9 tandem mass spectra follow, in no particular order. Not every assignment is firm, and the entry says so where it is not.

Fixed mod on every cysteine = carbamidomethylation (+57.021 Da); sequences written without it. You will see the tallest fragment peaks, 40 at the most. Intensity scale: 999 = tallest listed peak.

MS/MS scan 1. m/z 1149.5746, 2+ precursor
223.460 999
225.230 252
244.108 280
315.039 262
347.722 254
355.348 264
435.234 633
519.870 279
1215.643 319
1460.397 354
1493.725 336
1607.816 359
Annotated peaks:
- y3 +PYR, 435.234
- y13, 1493.725
- b2 +GW, 244.108
Plausible peptides:
1. GWAYTLLMENVIMNGVAPYR, probability 60%
Precursor neutral mass: 2297.135 Da

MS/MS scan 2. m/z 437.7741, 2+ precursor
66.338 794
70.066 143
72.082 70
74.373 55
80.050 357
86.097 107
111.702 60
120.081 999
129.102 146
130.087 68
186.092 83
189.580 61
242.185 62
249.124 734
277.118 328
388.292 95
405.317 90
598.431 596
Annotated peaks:
- y3 +KLK, 388.292
- y5 +PL, 598.431
- b2 +FE, 277.118
- y1-H2O, 129.102
- y1-NH3, 130.087
- y2-H2O, 242.185
- a2, 249.124
- immonium P, 70.066
- immonium L/I, 86.097
- immonium F, 120.081
Plausible peptides:
1. FEPLKLK, probability 30%
Precursor neutral mass: 873.534 Da

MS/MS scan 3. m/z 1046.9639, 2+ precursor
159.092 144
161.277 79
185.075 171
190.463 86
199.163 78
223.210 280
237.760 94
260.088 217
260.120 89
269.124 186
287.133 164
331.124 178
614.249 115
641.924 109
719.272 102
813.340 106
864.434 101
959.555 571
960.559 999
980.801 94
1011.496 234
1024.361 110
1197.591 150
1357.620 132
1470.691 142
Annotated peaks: no ion series assigned
Plausible peptides: none found
Precursor neutral mass: 2091.913 Da

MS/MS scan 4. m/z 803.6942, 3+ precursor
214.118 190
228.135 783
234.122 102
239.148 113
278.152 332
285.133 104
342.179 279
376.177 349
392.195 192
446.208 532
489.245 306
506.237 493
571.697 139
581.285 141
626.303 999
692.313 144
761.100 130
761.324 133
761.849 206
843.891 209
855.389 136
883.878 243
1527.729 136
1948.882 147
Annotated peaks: no ion series assigned
Plausible peptides: no confident match
Precursor neutral mass: 2408.061 Da

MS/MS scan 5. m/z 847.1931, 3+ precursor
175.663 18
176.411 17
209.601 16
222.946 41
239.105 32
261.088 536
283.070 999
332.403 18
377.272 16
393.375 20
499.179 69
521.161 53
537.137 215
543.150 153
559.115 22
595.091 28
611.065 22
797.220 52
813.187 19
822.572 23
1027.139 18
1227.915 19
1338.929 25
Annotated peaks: no ion series assigned
Plausible peptides: no reliable match
Precursor neutral mass: 2538.557 Da

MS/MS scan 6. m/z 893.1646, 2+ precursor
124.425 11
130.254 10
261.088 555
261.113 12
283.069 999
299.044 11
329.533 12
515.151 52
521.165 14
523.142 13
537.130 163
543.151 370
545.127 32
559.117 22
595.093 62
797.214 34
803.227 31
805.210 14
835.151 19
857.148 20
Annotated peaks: no ion series assigned
Plausible peptides: unidentified
Precursor neutral mass: 1784.315 Da

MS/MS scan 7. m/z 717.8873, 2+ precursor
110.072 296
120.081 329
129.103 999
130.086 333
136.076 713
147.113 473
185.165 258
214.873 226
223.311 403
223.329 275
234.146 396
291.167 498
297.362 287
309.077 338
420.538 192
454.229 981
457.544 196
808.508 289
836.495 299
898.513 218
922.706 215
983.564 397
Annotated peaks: no ion series assigned
Plausible peptides: unidentified
Precursor neutral mass: 1433.760 Da

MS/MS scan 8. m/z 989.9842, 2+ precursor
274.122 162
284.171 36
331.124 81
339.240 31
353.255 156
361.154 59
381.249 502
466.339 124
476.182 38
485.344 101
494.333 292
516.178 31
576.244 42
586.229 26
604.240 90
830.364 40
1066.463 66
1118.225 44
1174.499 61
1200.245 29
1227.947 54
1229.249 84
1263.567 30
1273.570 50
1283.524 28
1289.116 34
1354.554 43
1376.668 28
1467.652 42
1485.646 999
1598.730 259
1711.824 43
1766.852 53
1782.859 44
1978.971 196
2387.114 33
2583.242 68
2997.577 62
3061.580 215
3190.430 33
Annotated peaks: no ion series assigned
Plausible peptides: no peptide assigned
Precursor neutral mass: 1977.954 Da

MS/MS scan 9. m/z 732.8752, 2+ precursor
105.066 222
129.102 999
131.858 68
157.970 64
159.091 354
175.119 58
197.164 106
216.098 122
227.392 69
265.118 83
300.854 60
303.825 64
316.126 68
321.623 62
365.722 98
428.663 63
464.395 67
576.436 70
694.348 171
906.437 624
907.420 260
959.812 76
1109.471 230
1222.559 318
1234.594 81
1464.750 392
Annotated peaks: no ion series assigned
Plausible peptides: none found
Precursor neutral mass: 1463.736 Da

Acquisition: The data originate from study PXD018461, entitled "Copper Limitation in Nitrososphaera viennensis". The origin of the sample is Nitrososphaera viennensis EN76. Proteins were cut into peptides with trypsin. The peptides were measured on Q Exactive Plus. Peaks come from MaxQuant's processed lists, in which most multiply charged fragments are given as 1+.